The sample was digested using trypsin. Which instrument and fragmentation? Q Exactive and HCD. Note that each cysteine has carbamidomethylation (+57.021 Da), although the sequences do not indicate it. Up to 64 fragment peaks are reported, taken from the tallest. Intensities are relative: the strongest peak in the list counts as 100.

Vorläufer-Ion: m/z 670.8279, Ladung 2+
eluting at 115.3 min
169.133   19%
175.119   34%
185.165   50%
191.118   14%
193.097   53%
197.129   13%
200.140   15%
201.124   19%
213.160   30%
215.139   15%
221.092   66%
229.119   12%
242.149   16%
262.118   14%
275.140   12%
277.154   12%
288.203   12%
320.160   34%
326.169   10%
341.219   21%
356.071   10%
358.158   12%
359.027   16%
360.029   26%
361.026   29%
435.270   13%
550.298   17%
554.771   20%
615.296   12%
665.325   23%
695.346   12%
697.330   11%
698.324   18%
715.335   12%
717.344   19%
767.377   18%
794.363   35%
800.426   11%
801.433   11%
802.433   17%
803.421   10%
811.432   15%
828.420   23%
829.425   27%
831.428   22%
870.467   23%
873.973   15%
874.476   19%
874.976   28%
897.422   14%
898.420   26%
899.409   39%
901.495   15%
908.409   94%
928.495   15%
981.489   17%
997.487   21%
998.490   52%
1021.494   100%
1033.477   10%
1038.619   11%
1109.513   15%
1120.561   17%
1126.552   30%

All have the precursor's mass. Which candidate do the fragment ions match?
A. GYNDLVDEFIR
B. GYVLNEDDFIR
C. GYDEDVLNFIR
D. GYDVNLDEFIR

B, which is GYVLNEDDFIR.

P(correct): 99%
Annotated peaks: 1021.494 is y8; 908.409 is y7; 221.092 is b2; 193.097 is a2; 794.363 is y6; 320.160 is b3; 175.119 is y1; 665.325 is y5; 1120.561 is y9; 550.298 is y4; 435.270 is y3; 288.203 is y2